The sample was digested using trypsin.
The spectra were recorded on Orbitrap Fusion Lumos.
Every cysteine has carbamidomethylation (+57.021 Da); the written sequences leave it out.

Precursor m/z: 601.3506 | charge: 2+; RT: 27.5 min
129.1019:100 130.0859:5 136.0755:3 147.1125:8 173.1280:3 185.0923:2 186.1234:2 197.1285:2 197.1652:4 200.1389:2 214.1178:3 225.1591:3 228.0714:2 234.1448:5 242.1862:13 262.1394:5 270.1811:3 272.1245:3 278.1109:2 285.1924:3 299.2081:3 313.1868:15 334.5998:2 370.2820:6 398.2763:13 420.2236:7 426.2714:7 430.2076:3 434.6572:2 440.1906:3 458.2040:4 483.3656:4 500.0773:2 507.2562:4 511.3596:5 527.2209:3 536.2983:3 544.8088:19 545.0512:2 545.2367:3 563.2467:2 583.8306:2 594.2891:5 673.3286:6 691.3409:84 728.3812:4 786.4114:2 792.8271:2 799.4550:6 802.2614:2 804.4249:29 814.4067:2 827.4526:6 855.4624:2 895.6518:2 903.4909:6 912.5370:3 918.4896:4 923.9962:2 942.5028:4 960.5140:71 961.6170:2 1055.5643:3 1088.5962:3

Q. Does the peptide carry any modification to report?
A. No, nothing to report.

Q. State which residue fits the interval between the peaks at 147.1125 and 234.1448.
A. gap=87.0323; residue=serine (S); residue mass=87.0320

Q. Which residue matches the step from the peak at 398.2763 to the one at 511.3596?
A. The distance between the peaks is 113.0833, which fits the residue mass of leucine or isoleucine (L/I), 113.0841.

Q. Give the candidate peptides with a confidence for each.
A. LKGVIPSSWSK
Conf.: firm

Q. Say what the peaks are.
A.
y1-H2O: 129.1019
y1-NH3: 130.0859
y1: 147.1125
internal PS: 185.0923
internal KG: 186.1234
b2-NH3: 225.1591
y2: 234.1448
b2: 242.1862
internal GVI: 270.1811
internal PSS: 272.1245
internal KGV: 285.1924
b3: 299.2081
a4: 370.2820
b4: 398.2763
y3: 420.2236
internal PSSW: 458.2040
a5: 483.3656
y4: 507.2562
b5: 511.3596
y10-NH3(2+): 536.2983
y10(2+): 544.8088
internal PSSWS: 545.2367
y5: 594.2891
y6-H2O: 673.3286
y6: 691.3409
y7-H2O: 786.4114
y7: 804.4249
y8: 903.4909
y9-H2O: 942.5028
y9: 960.5140

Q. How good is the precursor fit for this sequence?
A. The theoretical m/z is 601.3506, which gives an error of 0.0 ppm.

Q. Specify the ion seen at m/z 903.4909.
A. m/z 903.4909, ion y8, the last 8 residues (VIPSSWSK), charge 1+.